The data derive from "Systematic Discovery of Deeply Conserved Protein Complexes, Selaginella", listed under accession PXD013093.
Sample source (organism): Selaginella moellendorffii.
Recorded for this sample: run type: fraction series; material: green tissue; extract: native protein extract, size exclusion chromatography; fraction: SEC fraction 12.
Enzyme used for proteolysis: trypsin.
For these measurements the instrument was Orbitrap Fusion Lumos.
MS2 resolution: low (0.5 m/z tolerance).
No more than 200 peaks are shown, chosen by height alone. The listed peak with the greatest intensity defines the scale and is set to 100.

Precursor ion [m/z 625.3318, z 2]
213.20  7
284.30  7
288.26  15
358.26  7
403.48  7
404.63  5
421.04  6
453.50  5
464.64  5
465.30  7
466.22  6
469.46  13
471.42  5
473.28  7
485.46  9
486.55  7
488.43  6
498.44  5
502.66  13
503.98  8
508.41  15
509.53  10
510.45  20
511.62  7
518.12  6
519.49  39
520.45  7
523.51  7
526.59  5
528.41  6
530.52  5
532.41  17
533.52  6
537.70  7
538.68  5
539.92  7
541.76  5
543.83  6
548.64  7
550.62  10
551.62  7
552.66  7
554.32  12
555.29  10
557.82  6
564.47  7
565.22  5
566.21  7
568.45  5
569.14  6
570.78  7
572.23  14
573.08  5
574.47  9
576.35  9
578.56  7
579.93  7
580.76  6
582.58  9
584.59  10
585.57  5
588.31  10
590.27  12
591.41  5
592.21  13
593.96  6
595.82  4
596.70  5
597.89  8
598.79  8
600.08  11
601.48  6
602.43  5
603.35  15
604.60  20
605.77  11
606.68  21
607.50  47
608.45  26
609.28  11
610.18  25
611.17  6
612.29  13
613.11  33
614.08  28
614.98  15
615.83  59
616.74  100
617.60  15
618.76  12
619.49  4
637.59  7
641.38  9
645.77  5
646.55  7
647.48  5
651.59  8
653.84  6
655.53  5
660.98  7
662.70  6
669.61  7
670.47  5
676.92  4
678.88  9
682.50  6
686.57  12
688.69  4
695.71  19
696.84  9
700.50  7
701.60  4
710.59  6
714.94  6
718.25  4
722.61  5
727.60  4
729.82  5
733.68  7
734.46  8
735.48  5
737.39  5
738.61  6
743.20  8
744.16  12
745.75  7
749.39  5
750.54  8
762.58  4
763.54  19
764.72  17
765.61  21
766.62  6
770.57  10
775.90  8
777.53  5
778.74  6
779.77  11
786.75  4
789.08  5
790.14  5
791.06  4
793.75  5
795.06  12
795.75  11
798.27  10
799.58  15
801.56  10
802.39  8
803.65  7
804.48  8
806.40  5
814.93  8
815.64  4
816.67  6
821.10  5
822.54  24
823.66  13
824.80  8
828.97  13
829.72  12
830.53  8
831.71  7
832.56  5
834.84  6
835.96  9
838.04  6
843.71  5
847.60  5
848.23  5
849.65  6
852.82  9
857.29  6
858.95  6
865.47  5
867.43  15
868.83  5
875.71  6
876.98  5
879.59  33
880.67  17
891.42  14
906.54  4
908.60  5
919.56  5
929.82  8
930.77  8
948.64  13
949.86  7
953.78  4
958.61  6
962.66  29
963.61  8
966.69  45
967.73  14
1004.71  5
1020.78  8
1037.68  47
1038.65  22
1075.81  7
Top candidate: VLASGGSQFDLR (99%)
Modified residues: none | Matched intensity: 25% | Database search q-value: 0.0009 | Residues the ladder does not order: V1-L2, S7-Q8, L11-R12
Explained peaks:
- 616.74: precursor-H2O++
- 1037.68: y10
- 966.69: y9
- 519.49: y10++
- 879.59: y8
- 962.66: b10
- 822.54: y7
- 1038.65: y10 M+1
- 765.61: y6
- 880.67: y8 M+1
- 532.41: y4-H2O
- 288.26: y2
- 967.73: y9 M+1
- 823.66: y7 M+1
- 948.64: y9-H2O
- 485.46: b6
- 963.61: b10 M+1
- 700.50: b8
- 284.30: b3
- 403.48: y3
- 766.62: y6 M+1
- 682.50: b8-H2O
- 847.60: b9
- 701.60: b8 M+1